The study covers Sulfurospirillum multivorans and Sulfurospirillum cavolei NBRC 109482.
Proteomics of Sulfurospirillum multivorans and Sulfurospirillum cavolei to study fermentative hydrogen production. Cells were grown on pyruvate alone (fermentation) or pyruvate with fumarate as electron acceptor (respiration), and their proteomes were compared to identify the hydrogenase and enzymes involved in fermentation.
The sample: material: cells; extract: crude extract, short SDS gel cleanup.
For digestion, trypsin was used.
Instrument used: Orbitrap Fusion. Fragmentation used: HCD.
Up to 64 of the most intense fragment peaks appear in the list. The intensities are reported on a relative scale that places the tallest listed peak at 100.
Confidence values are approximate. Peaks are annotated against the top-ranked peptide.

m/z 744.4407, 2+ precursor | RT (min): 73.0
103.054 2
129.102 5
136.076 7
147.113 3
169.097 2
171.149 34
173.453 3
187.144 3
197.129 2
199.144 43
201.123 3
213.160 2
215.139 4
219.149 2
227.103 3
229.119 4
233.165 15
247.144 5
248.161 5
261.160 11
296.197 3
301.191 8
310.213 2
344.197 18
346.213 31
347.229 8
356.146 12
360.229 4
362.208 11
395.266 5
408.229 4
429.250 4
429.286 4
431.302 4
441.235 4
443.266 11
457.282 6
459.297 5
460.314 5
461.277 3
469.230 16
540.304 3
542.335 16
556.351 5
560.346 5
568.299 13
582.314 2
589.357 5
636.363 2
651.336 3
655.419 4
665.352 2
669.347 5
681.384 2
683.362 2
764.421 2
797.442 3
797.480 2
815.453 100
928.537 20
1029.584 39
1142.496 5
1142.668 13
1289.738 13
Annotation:
147.113 y1+ +K
248.161 y2+ +T
347.229 y3+ +V
460.314 y4+ +I
589.357 y5+ +E
815.453 y7+ +PE
408.229 y7++
928.537 y8+ +I
1029.584 y9+ +T
1142.668 y10+ +L
1289.738 y11+ +F
199.144 b2+ +VV
346.213 b3+ +F
459.297 b4+ +L
560.346 b5+ +T
129.102 y1-H2O+
797.442 y7-H2O+
636.363 y11-H2O++
542.335 b5-H2O+
655.419 b6-H2O+
171.149 a2+
431.302 a4+
187.144 internal-LT-CO
197.129 internal-LT-H2O
201.123 internal-VT
213.160 internal-IV
215.139 internal-LT
219.149 internal-VF-CO
227.103 internal-PE
233.165 internal-FL-CO
247.144 internal-VF
261.160 internal-FL
344.197 internal-FLT-H2O
356.146 internal-PEE
360.229 internal-VFL
362.208 internal-FLT
441.235 internal-TIPE
461.277 internal-VFLT
469.230 internal-IPEE
568.299 internal-PEEIV
669.347 internal-PEEIVT
Top hit: VVFLTIPEEIVTK 0.99
Chemical formula: C71H118N14O20
Calculated monoisotopic mass: 1486.8647 Da
Error: +1.5 ppm
Order not fixed by the main ion series: P7-E8